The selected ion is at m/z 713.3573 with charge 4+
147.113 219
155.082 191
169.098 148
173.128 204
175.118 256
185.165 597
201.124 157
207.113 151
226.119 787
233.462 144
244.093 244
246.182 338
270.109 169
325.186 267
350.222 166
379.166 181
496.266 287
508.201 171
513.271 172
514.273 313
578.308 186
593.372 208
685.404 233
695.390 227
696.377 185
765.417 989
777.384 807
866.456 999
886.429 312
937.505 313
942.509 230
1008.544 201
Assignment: VIHKSYVDVNEEGTEAAAATGDSFIVK
P(correct): 0.90
Mass error: -2.9 ppm
Share of listed intensity explained: 61%
Cleavages seen: 11 of 26
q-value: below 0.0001
Protein: Serpin B7 (SERPINB11, F6YAV2)
Position in protein: 372-398
Fragment annotation:
  866.456 y8
  765.417 y7
  777.384 b14-H2O++
  185.165 a2
  246.182 y2
  937.505 y9
  886.429 b16++
  496.266 y10-NH3++
  244.093 internal NE
  942.509 b8
  147.113 y1
  593.372 y5
  1008.544 y10
  578.308 b10++
  350.222 b3

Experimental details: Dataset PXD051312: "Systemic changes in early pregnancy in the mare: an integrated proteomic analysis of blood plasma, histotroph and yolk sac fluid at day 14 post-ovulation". This one is from Equus caballus. The proteins had been digested by trypsin. The fragmentation method was HCD.